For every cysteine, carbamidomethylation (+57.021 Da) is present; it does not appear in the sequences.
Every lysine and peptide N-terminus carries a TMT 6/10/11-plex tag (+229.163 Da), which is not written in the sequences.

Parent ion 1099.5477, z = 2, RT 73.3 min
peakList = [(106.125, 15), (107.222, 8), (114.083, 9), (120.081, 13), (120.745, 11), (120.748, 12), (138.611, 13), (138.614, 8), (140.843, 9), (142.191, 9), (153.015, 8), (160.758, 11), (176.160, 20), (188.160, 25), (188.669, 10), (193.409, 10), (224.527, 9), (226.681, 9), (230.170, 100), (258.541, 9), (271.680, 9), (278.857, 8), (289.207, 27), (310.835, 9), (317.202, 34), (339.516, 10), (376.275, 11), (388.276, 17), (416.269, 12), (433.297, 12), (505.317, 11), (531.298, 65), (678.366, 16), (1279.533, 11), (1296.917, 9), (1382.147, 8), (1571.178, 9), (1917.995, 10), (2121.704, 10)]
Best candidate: SVDFNNDTDDLEVEK - fairly confident
Mods: only the fixed ones
Formula: C88[13C]8H150N20[15N]2O36
Monoisotopic mass: 2197.0792 Da
Cleavages seen: 6 of 14
Organism: Drosophila melanogaster
Measured neutral mass: 2197.081 Da
Order not fixed by the main ion series: N5-V13
Ions assigned: y1 (376.28), y2 (505.32), b1 (317.20), b2 (416.27), b3 (531.30), b4 (678.37), a1 (289.21), a2 (388.28), immonium F (120.08), cleaved tag (230.17)

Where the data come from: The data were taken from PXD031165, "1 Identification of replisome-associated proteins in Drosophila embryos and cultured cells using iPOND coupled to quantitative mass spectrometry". The sample material stems from Drosophila melanogaster. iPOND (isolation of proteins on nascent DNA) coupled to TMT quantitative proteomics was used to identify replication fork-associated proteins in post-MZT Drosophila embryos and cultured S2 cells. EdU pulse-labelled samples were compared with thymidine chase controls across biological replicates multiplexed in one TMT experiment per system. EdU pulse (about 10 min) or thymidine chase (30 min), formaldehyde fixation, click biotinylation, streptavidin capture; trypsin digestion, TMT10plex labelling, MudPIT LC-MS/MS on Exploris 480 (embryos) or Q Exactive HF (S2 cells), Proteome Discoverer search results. Proteolysis: trypsin. Ion dissociation was performed by HCD.